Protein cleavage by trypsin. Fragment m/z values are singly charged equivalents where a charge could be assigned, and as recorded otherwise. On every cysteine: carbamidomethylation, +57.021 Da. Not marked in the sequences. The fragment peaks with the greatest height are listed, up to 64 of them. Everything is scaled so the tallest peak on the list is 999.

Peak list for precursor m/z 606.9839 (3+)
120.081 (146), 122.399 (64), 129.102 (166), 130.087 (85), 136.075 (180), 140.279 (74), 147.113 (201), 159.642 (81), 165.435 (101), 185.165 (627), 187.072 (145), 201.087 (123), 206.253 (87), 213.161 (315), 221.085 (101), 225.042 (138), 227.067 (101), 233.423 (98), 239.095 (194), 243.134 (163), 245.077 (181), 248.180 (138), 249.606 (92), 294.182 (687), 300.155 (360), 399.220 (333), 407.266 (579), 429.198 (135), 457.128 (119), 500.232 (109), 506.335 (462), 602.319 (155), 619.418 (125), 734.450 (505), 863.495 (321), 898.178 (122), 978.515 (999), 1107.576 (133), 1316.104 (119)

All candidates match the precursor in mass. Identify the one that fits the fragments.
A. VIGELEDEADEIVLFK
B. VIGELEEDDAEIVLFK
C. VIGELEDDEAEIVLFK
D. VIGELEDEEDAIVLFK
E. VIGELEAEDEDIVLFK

E, i.e. VIGELEAEDEDIVLFK.

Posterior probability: 99%
Ions assigned:
m/z 120.081: Imm-F
m/z 129.102: y1-H2O
m/z 130.087: y1-NH3
m/z 147.113: y1
m/z 185.165: a2
m/z 187.072: int. GE
m/z 201.087: int. EA
m/z 213.161: b2
m/z 227.067: int. ED-H2O
m/z 243.134: int. EL
m/z 245.077: int. ED
m/z 294.182: y2
m/z 300.155: int. IGE
m/z 399.220: b4
m/z 407.266: y3
m/z 429.198: int. GELE
m/z 506.335: y4
m/z 619.418: y5
m/z 734.450: y6
m/z 863.495: y7
m/z 978.515: y8